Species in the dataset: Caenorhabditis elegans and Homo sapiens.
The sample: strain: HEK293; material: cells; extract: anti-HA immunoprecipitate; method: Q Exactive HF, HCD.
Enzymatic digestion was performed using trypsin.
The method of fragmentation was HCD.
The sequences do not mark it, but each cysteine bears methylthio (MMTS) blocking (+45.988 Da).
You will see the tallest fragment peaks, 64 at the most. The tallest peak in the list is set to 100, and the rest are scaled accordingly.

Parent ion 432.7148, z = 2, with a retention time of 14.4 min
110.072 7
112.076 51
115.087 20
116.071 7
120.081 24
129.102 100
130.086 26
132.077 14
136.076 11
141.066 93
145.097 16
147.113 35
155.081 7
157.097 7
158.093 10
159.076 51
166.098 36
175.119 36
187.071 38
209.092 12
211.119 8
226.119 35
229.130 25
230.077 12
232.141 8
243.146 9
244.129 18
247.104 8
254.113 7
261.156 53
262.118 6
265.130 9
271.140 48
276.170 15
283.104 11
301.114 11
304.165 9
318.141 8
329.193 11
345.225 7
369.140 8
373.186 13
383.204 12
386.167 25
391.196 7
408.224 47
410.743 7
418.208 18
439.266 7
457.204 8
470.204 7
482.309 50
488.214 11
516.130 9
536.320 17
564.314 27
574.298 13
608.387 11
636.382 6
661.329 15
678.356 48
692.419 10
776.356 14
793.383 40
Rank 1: ADNK[Formyl]FNK, fairly high
Elemental formula: C37H57N11O13 | Calculated monoisotopic mass: 863.4137 Da | Precursor mass error: +1.5 ppm | Share of listed intensity explained: 46% | Cleavages seen: 6 of 6 | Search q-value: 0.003 | Observed mass: 863.415 Da | Order taken from the database: none
Explained peaks:
ion	m/z
y1	147.113
y2	261.156
y3	408.224
y4	564.314
y5	678.356
y6	793.383
b2	187.071
b3	301.114
b4	457.204
y1-H2O	129.102
y1-NH3	130.086
y2-H2O	243.146
y2-NH3	244.129
y3-NH3	391.196
y5-NH3	661.329
y6-NH3	776.356
b3-H2O	283.104
a2	159.076
internal DNK[Formyl]	386.167
internal NK[Formyl]F	418.208
immonium F	120.081